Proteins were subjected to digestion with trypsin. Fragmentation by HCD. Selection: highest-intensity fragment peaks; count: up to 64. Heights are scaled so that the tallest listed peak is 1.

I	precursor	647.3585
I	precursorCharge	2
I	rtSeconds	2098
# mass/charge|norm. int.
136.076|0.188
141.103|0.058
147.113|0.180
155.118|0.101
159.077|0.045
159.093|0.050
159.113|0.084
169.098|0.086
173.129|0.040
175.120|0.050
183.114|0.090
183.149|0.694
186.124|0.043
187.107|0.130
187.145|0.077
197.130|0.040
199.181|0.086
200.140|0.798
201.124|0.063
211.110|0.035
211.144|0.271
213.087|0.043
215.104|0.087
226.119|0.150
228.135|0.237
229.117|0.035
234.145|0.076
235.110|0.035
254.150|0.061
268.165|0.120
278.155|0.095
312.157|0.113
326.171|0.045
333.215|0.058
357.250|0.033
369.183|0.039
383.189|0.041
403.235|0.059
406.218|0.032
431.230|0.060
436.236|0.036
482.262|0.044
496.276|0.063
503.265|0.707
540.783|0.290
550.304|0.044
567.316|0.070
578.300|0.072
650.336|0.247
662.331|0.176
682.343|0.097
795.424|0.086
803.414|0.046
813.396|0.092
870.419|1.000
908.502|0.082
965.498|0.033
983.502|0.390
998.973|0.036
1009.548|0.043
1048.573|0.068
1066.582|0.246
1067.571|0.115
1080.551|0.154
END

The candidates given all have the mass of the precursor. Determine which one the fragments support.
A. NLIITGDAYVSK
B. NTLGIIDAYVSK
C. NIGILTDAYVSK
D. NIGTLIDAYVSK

Select D (NIGTLIDAYVSK). The number of matched b and y ions is 8 for A, 8 for B, 9 for C and 11 for D.

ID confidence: near certain
Explained peaks: 136.076 [imm. Y]; 147.113 [y1]; 200.140 [a2]; 211.110 [b2-NH3]; 228.135 [b2]; 234.145 [y2]; 333.215 [y3]; 369.183 [b4-NH3]; 482.262 [b5-NH3]; 496.276 [y4]; 567.316 [y5]; 682.343 [y6]; 795.424 [y7]; 908.502 [y8]; 1009.548 [y9]; 1048.573 [y10-H2O]; 1066.582 [y10]
Likely also present: VDPLGYFPQMK (2+), giving 215.104 [b2]; 278.155 [y2]; 312.157 [b3]; 503.265 [y4]; 650.336 [y5]; 813.396 [y6]; 870.419 [y7]; 983.502 [y8]; 1080.551 [y9]